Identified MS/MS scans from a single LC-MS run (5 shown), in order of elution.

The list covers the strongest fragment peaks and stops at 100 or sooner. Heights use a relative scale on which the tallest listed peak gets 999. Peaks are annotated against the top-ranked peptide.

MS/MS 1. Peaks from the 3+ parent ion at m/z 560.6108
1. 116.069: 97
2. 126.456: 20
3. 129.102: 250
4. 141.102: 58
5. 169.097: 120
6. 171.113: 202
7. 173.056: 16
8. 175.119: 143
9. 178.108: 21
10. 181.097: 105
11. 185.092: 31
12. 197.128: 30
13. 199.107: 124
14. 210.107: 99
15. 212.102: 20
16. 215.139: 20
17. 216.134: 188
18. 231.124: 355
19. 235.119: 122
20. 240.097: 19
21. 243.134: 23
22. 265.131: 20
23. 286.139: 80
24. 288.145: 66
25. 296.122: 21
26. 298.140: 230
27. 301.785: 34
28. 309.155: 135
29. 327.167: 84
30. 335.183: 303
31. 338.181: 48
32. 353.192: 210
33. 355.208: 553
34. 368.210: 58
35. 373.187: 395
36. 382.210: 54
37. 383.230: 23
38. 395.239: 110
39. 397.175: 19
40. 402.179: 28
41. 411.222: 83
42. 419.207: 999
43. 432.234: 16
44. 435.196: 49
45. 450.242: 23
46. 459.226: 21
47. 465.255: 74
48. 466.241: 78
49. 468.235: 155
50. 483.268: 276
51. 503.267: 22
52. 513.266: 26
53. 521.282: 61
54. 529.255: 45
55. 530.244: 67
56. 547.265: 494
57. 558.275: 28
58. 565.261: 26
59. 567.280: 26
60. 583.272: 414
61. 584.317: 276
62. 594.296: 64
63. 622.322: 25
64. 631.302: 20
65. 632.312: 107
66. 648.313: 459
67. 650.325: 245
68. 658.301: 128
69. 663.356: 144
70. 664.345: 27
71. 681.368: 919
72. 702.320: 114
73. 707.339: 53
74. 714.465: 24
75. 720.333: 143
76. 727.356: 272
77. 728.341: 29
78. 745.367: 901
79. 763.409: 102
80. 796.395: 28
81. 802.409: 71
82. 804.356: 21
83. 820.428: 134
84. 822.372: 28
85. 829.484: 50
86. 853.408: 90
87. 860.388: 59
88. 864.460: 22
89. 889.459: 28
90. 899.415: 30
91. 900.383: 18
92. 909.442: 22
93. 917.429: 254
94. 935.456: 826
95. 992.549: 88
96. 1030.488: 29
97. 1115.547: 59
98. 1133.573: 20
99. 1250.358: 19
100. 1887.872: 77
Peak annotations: 175.12 -> y1+ | 419.21 -> y3+ | 210.11 -> y3++ | 547.27 -> y4+ | 648.31 -> y5+ | 745.37 -> y6+ | 373.19 -> y6++ | 860.39 -> y7+ | 1030.49 -> y9+ | 216.13 -> b2+ | 353.19 -> b3+ | 450.24 -> b4+ | 521.28 -> b5+ | 650.33 -> b6+ | 763.41 -> b7+ | 382.21 -> b7++ | 820.43 -> b8+ | 935.46 -> b9+ | 468.24 -> b9++ | 1133.57 -> b11+ | 567.28 -> b11++ | 631.30 -> b12++ | 355.21 -> y3-CH4SO+ | 402.18 -> y3-NH3+ | 178.11 -> y3-CH4SO++ | 483.27 -> y4-CH4SO+ | 529.26 -> y4-H2O+ | 530.24 -> y4-NH3+ | 584.32 -> y5-CH4SO+ | 681.37 -> y6-CH4SO+ | 727.36 -> y6-H2O+ | 728.34 -> y6-NH3+ | 796.40 -> y7-CH4SO+ | 899.42 -> y8-H2O+ | 900.38 -> y8-NH3+ | 199.11 -> b2-NH3+ | 335.18 -> b3-H2O+ | 432.23 -> b4-H2O+ | 503.27 -> b5-H2O+ | 632.31 -> b6-H2O+ | 802.41 -> b8-H2O+ | 459.23 -> b9-H2O++ | 1115.55 -> b11-H2O+ | 558.28 -> b11-H2O++ | 141.10 -> internal PA-CO | 169.10 -> internal PA | 171.11 -> internal LG | 173.06 -> internal GD | 215.14 -> internal EL-CO | 235.12 -> internal HP | 243.13 -> internal EL | 286.14 -> internal LGD | 298.14 -> internal PAE | 309.16 -> internal PTQ-H2O | 327.17 -> internal PTQ | 411.22 -> internal PAEL | 435.20 -> internal HPAE | 583.27 -> internal PAELGD
Best candidate: SKHPAELGDPTQPM[+15.9949]R 0.99
Modified residues: oxidation on M14
Cleavages seen: 12 of 14
Source protein: Ubiquitin carboxyl-terminal hydrolase (SMACR_09023, A0A8S8ZXH7)
Stretches of unproven order: S1-K2, P13-M14

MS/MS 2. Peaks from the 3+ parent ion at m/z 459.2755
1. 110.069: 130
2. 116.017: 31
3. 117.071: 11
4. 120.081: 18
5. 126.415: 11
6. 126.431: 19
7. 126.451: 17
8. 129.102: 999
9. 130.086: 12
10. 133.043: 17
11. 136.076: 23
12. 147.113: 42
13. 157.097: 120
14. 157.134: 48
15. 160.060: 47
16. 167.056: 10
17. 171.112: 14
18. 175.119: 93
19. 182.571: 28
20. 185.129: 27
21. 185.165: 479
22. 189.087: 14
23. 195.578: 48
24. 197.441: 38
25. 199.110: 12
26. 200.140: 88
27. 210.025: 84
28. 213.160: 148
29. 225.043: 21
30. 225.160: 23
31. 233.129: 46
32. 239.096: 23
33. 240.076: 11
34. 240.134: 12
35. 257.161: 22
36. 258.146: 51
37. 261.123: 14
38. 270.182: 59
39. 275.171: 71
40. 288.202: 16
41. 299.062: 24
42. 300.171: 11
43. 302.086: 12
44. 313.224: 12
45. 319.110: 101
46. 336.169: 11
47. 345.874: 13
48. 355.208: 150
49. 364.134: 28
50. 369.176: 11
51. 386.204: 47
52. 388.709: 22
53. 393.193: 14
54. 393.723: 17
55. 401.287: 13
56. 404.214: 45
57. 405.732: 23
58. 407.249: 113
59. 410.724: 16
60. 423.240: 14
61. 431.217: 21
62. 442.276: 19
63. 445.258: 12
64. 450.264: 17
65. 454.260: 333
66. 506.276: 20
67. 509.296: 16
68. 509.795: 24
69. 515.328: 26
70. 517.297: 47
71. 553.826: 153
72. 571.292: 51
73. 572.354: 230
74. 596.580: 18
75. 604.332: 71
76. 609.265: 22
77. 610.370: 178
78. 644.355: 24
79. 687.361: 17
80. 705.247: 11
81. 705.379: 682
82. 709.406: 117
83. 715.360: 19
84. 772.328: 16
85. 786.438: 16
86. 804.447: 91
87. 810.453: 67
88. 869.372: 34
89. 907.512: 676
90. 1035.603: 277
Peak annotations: 175.12 -> y1+ | 288.20 -> y2+ | 401.29 -> y3+ | 515.33 -> y4+ | 572.35 -> y5+ | 709.41 -> y6+ | 355.21 -> y6++ | 810.45 -> y7+ | 405.73 -> y7++ | 907.51 -> y8+ | 454.26 -> y8++ | 1035.60 -> y9+ | 553.83 -> y10++ | 610.37 -> y11++ | 407.25 -> y11+++ | 157.10 -> b2+ | 270.18 -> b3+ | 445.26 -> y8-H2O++ | 509.30 -> y9-H2O++ | 509.80 -> y9-NH3++ | 275.17 -> b6-NH3++ | 129.10 -> a2+ | 157.13 -> internal LA-CO | 171.11 -> internal PT-CO | 185.13 -> internal LA | 185.17 -> internal VL-CO | 199.11 -> internal PT | 200.14 -> internal AK | 213.16 -> internal VL | 313.22 -> internal LAK | 336.17 -> internal PTH | 110.07 -> imm(H)
Best candidate: GVLAKPTHGNIIR 0.99
Modified residues: none
Cleavages seen: 11 of 12
Source protein: Ornithine aminotransferase (SMACR_02234, A0A8S8ZBE3)
Stretches of unproven order: G1-V2

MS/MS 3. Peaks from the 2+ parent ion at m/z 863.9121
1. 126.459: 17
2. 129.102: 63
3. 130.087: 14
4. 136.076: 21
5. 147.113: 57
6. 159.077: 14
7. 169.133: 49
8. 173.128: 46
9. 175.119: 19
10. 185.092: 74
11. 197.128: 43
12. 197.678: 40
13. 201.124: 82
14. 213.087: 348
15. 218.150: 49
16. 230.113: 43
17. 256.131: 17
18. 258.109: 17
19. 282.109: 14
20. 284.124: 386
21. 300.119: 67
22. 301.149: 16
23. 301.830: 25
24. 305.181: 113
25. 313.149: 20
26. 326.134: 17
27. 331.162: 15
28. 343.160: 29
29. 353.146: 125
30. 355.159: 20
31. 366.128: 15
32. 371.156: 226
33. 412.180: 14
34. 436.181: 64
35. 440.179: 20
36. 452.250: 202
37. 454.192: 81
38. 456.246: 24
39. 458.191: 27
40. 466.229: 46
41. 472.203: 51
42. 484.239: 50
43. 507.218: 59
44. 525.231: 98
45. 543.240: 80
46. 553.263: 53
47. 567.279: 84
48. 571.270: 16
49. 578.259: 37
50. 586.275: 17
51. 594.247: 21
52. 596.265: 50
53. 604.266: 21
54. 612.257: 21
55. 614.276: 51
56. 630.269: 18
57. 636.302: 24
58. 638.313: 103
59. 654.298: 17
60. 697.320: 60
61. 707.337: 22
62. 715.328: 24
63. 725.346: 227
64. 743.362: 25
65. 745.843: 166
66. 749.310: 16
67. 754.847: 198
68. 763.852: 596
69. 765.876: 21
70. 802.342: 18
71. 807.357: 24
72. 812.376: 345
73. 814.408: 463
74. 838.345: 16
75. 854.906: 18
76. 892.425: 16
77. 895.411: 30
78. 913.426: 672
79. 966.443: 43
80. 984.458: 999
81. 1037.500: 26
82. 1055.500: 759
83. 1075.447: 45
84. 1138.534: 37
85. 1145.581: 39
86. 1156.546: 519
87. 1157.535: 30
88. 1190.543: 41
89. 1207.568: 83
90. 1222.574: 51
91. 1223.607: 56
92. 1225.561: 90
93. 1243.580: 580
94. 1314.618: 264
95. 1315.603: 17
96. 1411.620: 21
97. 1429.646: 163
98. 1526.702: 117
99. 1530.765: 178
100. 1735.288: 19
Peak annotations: 147.11 -> y1+ | 218.15 -> y2+ | 305.18 -> y3+ | 452.25 -> y4+ | 567.28 -> y5+ | 638.31 -> y6+ | 725.35 -> y7+ | 812.38 -> y8+ | 913.43 -> y9+ | 984.46 -> y10+ | 1055.50 -> y11+ | 1156.55 -> y12+ | 1243.58 -> y13+ | 1314.62 -> y14+ | 1429.65 -> y15+ | 715.33 -> y15++ | 1526.70 -> y16+ | 763.85 -> y16++ | 807.36 -> y17++ | 201.12 -> b2+ | 484.24 -> b5+ | 571.27 -> b6+ | 743.36 -> b8+ | 129.10 -> y1-H2O+ | 130.09 -> y1-NH3+ | 707.34 -> y7-H2O+ | 895.41 -> y9-H2O+ | 966.44 -> y10-H2O+ | 1037.50 -> y11-H2O+ | 1138.53 -> y12-H2O+ | 1225.56 -> y13-H2O+ | 1411.62 -> y15-H2O+ | 754.85 -> y16-H2O++ | 466.23 -> b5-H2O+ | 553.26 -> b6-H2O+ | 173.13 -> a2+ | 456.25 -> a5+ | 854.91 -> parent-H2O++ | 159.08 -> internal AS | 185.09 -> internal SP | 213.09 -> internal PD | 282.11 -> internal SPD-H2O | 284.12 -> internal PDA | 300.12 -> internal SPD | 331.16 -> internal ASTA | 371.16 -> internal SPDA | 472.20 -> internal PDAST | 543.24 -> internal PDASTA
Best candidate: LSPDASTAATSSADFSAK 0.99
Modified residues: none
Cleavages seen: 17 of 17
Source protein: Serine-threonine kinase receptor-associated protein (SMACR_01566, A0A8S8ZWS6)
Stretches of unproven order: none

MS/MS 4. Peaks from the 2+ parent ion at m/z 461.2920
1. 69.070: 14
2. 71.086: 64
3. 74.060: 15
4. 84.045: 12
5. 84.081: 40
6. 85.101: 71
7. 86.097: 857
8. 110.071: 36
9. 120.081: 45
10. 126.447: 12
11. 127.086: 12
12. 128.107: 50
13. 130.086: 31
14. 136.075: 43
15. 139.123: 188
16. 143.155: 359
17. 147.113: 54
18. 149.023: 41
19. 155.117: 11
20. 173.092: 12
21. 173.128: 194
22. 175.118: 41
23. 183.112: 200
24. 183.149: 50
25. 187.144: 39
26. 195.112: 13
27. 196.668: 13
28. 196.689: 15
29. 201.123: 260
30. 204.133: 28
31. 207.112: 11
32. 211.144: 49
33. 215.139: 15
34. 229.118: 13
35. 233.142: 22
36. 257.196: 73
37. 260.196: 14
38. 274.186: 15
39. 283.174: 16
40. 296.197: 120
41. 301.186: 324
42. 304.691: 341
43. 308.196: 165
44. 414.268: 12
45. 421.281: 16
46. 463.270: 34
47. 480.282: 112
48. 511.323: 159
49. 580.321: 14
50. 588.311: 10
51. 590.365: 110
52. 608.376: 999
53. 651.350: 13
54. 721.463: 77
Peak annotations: 147.11 -> y1+ | 204.13 -> y2+ | 301.19 -> y3+ | 414.27 -> y4+ | 511.32 -> y5+ | 608.38 -> y6+ | 304.69 -> y6++ | 721.46 -> y7+ | 201.12 -> b2+ | 130.09 -> y1-NH3+ | 283.17 -> y3-H2O+ | 183.11 -> b2-H2O+ | 296.20 -> b3-H2O+ | 173.13 -> a2+ | 183.15 -> internal IP-CO | 187.14 -> internal TI-CO | 195.11 -> internal PP | 211.14 -> internal IP | 215.14 -> internal TI | 308.20 -> internal IPP | 421.28 -> internal IPPL | 74.06 -> imm(T) | 84.08 -> imm(K-NH3) | 86.10 -> imm(L/I)
Best candidate: VTIPPLPGK 0.99
Modified residues: none
Cleavages seen: 7 of 8
Source protein: Sorting nexin-3 (SMACR_12098, A0A8S8ZN66)
Stretches of unproven order: V1-T2

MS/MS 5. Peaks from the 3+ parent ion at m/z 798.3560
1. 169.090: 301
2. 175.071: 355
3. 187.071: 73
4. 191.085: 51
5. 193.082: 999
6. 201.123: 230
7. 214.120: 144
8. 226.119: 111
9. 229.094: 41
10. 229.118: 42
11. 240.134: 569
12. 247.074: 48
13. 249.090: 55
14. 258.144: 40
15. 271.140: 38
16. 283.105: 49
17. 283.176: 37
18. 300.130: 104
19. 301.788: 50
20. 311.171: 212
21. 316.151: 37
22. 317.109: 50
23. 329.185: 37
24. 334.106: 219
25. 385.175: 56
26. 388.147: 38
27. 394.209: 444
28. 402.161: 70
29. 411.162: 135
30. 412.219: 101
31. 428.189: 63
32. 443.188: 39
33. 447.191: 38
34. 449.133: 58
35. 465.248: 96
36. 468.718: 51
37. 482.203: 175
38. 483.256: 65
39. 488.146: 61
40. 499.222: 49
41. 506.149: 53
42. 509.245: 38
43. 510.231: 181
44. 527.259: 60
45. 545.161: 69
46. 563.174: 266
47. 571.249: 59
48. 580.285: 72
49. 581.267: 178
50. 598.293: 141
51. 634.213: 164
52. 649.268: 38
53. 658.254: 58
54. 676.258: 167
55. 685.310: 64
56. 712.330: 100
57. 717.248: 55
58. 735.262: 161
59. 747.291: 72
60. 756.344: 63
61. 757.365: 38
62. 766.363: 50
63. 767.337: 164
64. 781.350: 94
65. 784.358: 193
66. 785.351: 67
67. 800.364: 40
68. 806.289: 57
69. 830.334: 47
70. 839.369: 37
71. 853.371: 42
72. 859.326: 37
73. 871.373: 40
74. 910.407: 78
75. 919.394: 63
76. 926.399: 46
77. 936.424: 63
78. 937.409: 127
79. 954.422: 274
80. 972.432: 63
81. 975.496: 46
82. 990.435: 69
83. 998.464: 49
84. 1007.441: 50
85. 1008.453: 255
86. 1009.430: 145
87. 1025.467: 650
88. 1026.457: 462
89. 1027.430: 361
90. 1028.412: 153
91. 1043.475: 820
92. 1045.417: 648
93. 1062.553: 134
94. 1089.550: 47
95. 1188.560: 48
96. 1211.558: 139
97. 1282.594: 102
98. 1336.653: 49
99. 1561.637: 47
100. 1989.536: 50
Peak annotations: 193.08 -> y2+ | 214.12 -> b2+ | 271.14 -> b3+ | 527.26 -> b7+ | 598.29 -> b8+ | 784.36 -> b10+ | 871.37 -> b11+ | 972.43 -> b12+ | 1043.48 -> b13+ | 1211.56 -> b15+ | 1282.59 -> b16+ | 175.07 -> y2-H2O+ | 509.25 -> b7-H2O+ | 510.23 -> b7-NH3+ | 580.29 -> b8-H2O+ | 581.27 -> b8-NH3+ | 767.34 -> b10-NH3+ | 853.37 -> b11-H2O+ | 954.42 -> b12-H2O+ | 1025.47 -> b13-H2O+ | 1026.46 -> b13-NH3+ | 229.09 -> internal NGG | 240.13 -> internal APA | 300.13 -> internal NGGA | 311.17 -> internal APAA | 316.15 -> internal DIS | 317.11 -> internal GGDS | 334.11 -> internal DSM | 412.22 -> internal PAAAT | 447.19 -> internal SMDI | 449.13 -> internal DSMD | 483.26 -> internal PAAATA
Best candidate: VNGGAGAAGESTAPAAATAGGDSMDISS 0.90
Modified residues: none
Cleavages seen: 11 of 27
Source protein: RuvB-like helicase (SMACR_04189, A0A8S8ZG98)
Stretches of unproven order: V1-N2, G4-A7, G9-E10, P14-A15, A17-I26

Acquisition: The sample originates from Sordaria macrospora. For digestion, trypsin was used.